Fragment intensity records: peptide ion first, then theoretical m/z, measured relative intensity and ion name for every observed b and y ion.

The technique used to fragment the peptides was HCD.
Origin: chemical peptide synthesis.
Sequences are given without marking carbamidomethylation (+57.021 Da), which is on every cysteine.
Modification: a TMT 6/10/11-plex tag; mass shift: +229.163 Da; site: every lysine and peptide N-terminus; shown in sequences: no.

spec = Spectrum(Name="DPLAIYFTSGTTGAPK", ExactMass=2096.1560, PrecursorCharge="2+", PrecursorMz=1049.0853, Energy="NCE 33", mz_array=np.array([345.197, 376.276, 442.250, 473.328, 544.366, 555.334, 601.387, 626.371, 702.435, 739.455, 803.482, 860.504, 876.990, 902.518, 947.536, 1049.587, 1150.635, 1195.652, 1358.715, 1395.736, 1471.799, 1542.837, 1624.842, 1752.973]), intensity_array=np.array([0.250, 0.020, 0.020, 0.410, 0.030, 0.070, 0.080, 0.190, 0.050, 0.190, 0.020, 0.040, 0.010, 0.110, 0.060, 1.000, 0.030, 0.080, 0.100, 0.010, 0.040, 0.010, 0.030, 0.030]), ann=["b(1)", "y(1)", "b(2)", "y(2)", "y(3)", "b(3)", "y(4)", "b(4)", "y(5)", "b(5)", "y(6)", "y(7)", "y(15)^2+", "b(6)", "y(8)", "b(7)", "b(8)", "y(10)", "y(11)", "b(11)", "y(12)", "y(13)", "b(14)", "y(15)"])

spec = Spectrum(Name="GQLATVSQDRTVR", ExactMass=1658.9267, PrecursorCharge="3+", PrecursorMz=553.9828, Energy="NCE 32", mz_array=np.array([175.119, 266.172, 274.187, 287.192, 323.685, 375.235, 387.714, 415.250, 431.230, 480.765, 528.334, 531.336, 566.807, 599.371, 623.349, 643.357, 687.378, 693.881, 700.419, 743.415, 799.488, 861.454, 886.520, 1129.605]), intensity_array=np.array([0.610, 1.000, 0.040, 0.030, 0.040, 0.070, 0.020, 0.200, 0.040, 0.040, 0.300, 0.030, 0.050, 0.330, 0.060, 0.110, 0.060, 0.210, 0.420, 0.700, 0.100, 0.030, 0.030, 0.310]), ann=["y(1)", "y(4)^2+", "y(2)", "b(1)", "y(5)^2+", "y(3)", "y(6)^2+", "b(2)", "y(7)^2+", "y(8)^2+", "b(3)", "y(4)", "y(10)^2+", "b(4)", "y(11)^2+", "b(10)^2+", "y(12)^2+", "b(11)^2+", "b(5)", "b(12)^2+", "b(6)", "y(7)", "b(7)", "b(9)"])

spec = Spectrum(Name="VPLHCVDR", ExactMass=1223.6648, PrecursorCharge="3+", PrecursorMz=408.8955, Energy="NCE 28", mz_array=np.array([175.119, 275.126, 290.146, 329.239, 338.721, 343.656, 389.214, 418.736, 426.291, 448.724, 468.270, 525.784, 539.375, 549.245, 676.434, 686.304, 799.388, 896.441]), intensity_array=np.array([0.240, 0.040, 0.060, 0.520, 0.320, 0.570, 0.260, 0.150, 0.080, 0.120, 0.020, 0.120, 1.000, 0.990, 0.040, 0.160, 0.010, 0.010]), ann=["y(1)", "y(4)^2+", "y(2)", "b(1)", "b(4)^2+", "y(5)^2+", "y(3)", "b(5)^2+", "b(2)", "y(7)^2+", "b(6)^2+", "b(7)^2+", "b(3)", "y(4)", "b(4)", "y(5)", "y(6)", "y(7)"])

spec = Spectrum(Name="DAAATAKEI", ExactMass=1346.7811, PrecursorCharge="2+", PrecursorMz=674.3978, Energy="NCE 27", mz_array=np.array([345.197, 416.234, 487.271, 544.329, 558.308, 608.851, 659.356, 689.440, 730.393, 790.487, 861.524, 932.561, 1003.599]), intensity_array=np.array([0.480, 0.290, 0.240, 0.540, 0.260, 1.000, 0.150, 0.180, 0.110, 0.210, 0.200, 0.180, 0.200]), ann=["b(1)", "b(2)", "b(3)", "b(7)^2+", "b(4)", "b(8)^2+", "b(5)", "y(4)", "b(6)", "y(5)", "y(6)", "y(7)", "y(8)"])

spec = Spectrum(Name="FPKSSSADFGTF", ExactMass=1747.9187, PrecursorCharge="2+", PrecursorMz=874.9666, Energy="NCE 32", mz_array=np.array([166.086, 267.134, 377.239, 546.826, 582.345, 639.858, 713.393, 741.903, 792.427, 831.549, 1005.613, 1092.645, 1163.682, 1278.709, 1372.695, 1425.778, 1482.799]), intensity_array=np.array([0.030, 0.030, 0.180, 0.040, 0.070, 1.000, 0.210, 0.330, 0.280, 0.010, 0.010, 0.010, 0.020, 0.050, 0.180, 0.020, 0.020]), ann=["y(1)", "y(2)", "b(1)", "b(6)^2+", "b(7)^2+", "b(8)^2+", "b(9)^2+", "b(10)^2+", "b(11)^2+", "b(3)", "b(5)", "b(6)", "b(7)", "b(8)", "y(11)", "b(9)", "b(10)"])

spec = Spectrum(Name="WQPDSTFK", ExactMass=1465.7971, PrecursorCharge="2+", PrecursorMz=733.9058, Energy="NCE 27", mz_array=np.array([416.250, 544.308, 711.424, 756.388, 923.504]), intensity_array=np.array([0.500, 1.000, 0.750, 0.500, 1.000]), ann=["b(1)", "b(2)", "y(4)", "b(4)", "y(6)"])